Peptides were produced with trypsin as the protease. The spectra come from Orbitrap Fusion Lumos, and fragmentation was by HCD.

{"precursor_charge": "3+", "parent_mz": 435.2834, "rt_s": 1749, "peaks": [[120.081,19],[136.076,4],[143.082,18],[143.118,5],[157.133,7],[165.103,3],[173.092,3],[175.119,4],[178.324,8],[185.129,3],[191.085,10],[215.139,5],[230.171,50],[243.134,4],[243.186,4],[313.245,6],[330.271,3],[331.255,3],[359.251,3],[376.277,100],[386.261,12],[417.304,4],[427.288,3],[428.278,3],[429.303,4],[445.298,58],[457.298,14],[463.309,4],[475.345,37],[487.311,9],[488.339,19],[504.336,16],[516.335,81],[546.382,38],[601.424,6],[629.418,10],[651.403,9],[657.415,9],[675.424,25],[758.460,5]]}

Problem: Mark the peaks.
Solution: 376.28 -> y1; 475.35 -> y2; 546.38 -> y3; 675.42 -> y4; 445.30 -> b2; 516.34 -> b3; 629.42 -> b4; 758.46 -> b5; 359.25 -> y1-17; 657.42 -> y4-18; 427.29 -> b2-18; 417.30 -> a2; 488.34 -> a3; 601.42 -> a4; 157.13 -> int(AL-28); 185.13 -> int(AL); 215.14 -> int(LE-28); 243.13 -> int(LE); 429.30 -> int(K[TMT6plex]A); 230.17 -> whole tag

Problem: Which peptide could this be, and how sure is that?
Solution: SK[TMT6plex]ALEAVK[TMT6plex]
Match confidence: near certain